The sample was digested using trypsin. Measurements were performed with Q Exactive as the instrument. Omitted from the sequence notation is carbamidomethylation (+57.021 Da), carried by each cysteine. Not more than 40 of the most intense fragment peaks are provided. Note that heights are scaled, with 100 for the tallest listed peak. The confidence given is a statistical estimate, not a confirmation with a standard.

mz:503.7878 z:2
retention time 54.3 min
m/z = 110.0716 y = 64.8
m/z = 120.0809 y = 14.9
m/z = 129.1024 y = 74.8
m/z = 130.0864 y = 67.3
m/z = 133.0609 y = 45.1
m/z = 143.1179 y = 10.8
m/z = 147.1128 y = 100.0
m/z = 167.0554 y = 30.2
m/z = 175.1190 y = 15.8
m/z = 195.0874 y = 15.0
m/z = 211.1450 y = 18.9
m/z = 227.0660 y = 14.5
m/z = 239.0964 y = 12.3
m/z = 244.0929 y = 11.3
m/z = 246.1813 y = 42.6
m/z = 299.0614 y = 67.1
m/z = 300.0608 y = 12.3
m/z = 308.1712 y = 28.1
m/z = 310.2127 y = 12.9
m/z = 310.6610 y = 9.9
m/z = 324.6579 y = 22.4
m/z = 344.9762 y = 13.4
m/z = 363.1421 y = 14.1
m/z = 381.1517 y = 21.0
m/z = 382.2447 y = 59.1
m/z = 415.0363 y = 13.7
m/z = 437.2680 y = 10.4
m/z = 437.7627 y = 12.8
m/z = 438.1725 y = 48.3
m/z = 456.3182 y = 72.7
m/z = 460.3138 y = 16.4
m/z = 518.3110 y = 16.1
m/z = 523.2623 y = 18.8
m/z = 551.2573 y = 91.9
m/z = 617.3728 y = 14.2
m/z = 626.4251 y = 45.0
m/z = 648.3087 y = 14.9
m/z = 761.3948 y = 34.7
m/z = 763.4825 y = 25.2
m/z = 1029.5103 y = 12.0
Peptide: DQHGIPLVK
Probability correct: 99%
Also possible: none
Theoretical neutral mass: 1005.5607 Da; Mass error: +0.3 ppm; Intensity explained: 75%; Bond coverage: 7 of 8; Precursor neutral mass: 1005.561 Da; Stretches of unproven order: D1-Q2
Ions assigned: 147.1128 y1; 246.1813 y2; 456.3182 y4; 626.4251 y6; 763.4825 y7; 382.2447 y7++; 244.0929 b2; 381.1517 b3; 438.1725 b4; 551.2573 b5; 648.3087 b6; 324.6579 b6++; 761.3948 b7; 129.1024 y1-H2O; 130.0864 y1-NH3; 437.7627 y8-NH3++; 227.0660 b2-NH3; 363.1421 b3-H2O; 523.2623 a5; 195.0874 int(HG); 211.1450 int(IP); 308.1712 int(HGI); 310.2127 int(PLV); 110.0716 immonium H